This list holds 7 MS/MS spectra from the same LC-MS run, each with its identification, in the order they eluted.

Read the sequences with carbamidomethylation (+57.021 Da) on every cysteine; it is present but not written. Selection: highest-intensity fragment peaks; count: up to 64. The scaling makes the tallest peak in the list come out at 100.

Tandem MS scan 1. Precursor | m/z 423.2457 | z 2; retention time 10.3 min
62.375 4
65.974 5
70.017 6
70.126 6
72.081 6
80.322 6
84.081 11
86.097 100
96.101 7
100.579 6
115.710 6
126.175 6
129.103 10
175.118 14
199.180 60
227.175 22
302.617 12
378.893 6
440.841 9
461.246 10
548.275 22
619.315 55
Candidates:
1. LLASGGTAR	99%
Chemical formula: C35H64N12O12; Error: +0.2 ppm; Intensity explained: 73%; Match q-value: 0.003; Protein match: MGS-like domain-containing protein (ASPBRDRAFT_44222, A0A1L9UI06); Order taken from the database: G5-A8
Fragment annotation: 86.097 = L/I immonium, 175.118 = y1, 199.180 = a2, 227.175 = b2, 461.246 = y5, 548.275 = y6, 619.315 = y7

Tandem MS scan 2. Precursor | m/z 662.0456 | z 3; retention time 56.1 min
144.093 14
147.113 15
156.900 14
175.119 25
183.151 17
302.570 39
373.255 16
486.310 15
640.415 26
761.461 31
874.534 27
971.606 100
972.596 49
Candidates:
1. KAGEDVGEKVPLQLFVVR	90%
Chemical formula: C90H150N24O26; Error: -0.2 ppm; Intensity explained: 55%; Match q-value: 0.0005; Protein match: aspartyl aminopeptidase (ASPBRDRAFT_116002, A0A1L9UVG8); Order taken from the database: K1-V10, Q13-F15
Fragment annotation: 175.119 = y1, 373.255 = y3, 486.310 = y8²⁺, 761.461 = y6, 874.534 = y7, 971.606 = y8

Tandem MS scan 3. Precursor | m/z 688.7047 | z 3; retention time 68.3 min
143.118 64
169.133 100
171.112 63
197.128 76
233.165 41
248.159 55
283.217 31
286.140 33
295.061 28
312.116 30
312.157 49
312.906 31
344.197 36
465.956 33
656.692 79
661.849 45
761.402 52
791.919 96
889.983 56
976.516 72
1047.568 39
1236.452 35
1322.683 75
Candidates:
1. VADPVFIGFAASKDVDIATK	90%
Chemical formula: C95H150N22O29; Error: -0.8 ppm; Intensity explained: 71%; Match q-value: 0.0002; Protein match: UDP-N-acetylglucosamine diphosphorylase (ASPBRDRAFT_48891, A0A1L9U4I9); Order taken from the database: V1-A2, P4-V5, F6-I7, G8-A10, S12-K13, D14-A18, T19-K20
Fragment annotation: 143.118 = a2, 169.133 = internal PV-CO, 171.112 = b2, 197.128 = internal PV, 248.159 = y2, 286.140 = b3, 344.197 = internal PVF, 661.849 = y13²⁺, 761.402 = y7, 791.919 = y15²⁺, 889.983 = y17²⁺, 976.516 = y9, 1047.568 = y10, 1322.683 = y13

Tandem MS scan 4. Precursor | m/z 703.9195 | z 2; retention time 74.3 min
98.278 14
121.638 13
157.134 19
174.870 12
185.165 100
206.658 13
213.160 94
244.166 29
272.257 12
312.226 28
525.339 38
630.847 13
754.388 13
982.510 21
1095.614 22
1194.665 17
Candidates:
1. VIVIDINDPLAPK	90%
Chemical formula: C65H111N15O19; Error: +4.5 ppm; Intensity explained: 76%; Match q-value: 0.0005; Protein match: Inorganic pyrophosphatase (ASPBRDRAFT_117387, A0A1L9UVQ2); Order taken from the database: V1-I2, D5-D8, P9-A11, P12-K13
Fragment annotation: 185.165 = a2, 213.160 = b2, 244.166 = y2, 312.226 = b3, 525.339 = y5, 982.510 = y9, 1095.614 = y10, 1194.665 = y11

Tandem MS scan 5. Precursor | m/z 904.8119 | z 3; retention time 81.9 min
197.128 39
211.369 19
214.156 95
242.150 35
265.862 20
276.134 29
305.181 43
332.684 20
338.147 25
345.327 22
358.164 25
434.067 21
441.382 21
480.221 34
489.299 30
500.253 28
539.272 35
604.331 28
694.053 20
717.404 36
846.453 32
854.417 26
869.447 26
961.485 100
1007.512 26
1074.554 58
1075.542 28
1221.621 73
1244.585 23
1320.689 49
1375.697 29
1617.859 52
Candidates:
1. QIFQVAAEHAPSIVFIDEIDAIGTK	90%
Chemical formula: C124H194N30O38; Error: -1.2 ppm; Intensity explained: 70%; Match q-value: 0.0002; Protein match: 26S proteasome regulatory subunit 4 homolog (ASPBRDRAFT_57964, A0A1L9UAB2); Order taken from the database: Q1-I2, F3-A10, P11-I13, A21-I22, G23-K25
Fragment annotation: 214.156 = a2, 242.150 = b2, 276.134 = internal FQ, 305.181 = y3, 489.299 = y5, 500.253 = b4-NH3, 539.272 = b10-H2O²⁺, 604.331 = y6, 717.404 = y7, 846.453 = y8, 869.447 = b8-H2O, 961.485 = y9, 1007.512 = b9-NH3, 1074.554 = y10, 1221.621 = y11, 1320.689 = y12, 1375.697 = b13-NH3, 1617.859 = y15

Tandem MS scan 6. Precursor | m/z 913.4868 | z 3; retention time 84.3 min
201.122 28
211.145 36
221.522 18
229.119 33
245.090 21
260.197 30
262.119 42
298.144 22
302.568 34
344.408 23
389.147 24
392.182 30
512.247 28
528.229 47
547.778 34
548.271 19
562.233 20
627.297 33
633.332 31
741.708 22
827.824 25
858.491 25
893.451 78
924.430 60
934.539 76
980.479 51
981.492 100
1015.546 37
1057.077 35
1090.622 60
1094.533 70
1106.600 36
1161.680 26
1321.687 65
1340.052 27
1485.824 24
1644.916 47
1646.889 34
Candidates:
1. VPSDLDPAEVAPLLCAGVTVFNGIRK	90%
Chemical formula: C122H200N32O37S; Error: -3.2 ppm; Intensity explained: 35%; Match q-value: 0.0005; Protein match: Enoyl reductase (ER) domain-containing protein (ASPBRDRAFT_131303, A0A1L9UD52); Order taken from the database: V1-D6, P7-E9, P12-L14, G17-V18, T19-K26
Fragment annotation: 528.229 = internal PSDLD, 627.297 = b6, 858.491 = y16²⁺, 924.430 = b9, 934.539 = y8, 1090.622 = y10, 1094.533 = b11, 1161.680 = y11, 1321.687 = y12, 1644.916 = y15

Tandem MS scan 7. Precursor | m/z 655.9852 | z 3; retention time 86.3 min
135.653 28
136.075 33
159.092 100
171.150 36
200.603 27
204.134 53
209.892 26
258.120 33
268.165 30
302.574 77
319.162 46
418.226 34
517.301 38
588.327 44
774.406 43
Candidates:
1. EFTENLTEEVWAVVDGK	90%
Chemical formula: C88H132N20O31; Error: -1.5 ppm; Intensity explained: 60%; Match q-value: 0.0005; Protein match: ABC transporter domain-containing protein (ASPBRDRAFT_29354, A0A1L9UKX1); Order taken from the database: E1-V10, G16-K17
Fragment annotation: 159.092 = W immonium, 204.134 = y2, 258.120 = internal WA, 319.162 = y3, 418.226 = y4, 517.301 = y5, 588.327 = y6, 774.406 = y7

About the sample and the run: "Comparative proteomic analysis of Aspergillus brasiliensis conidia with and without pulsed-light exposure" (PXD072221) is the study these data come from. Species: Aspergillus brasiliensis CBS 101740. Sample conditions: strain: CBS 101740; material: conidia; treatment: pulsed light; dose: 1.24 J/cm2. Peptides were produced with trypsin as the protease. Run on Q Exactive HF.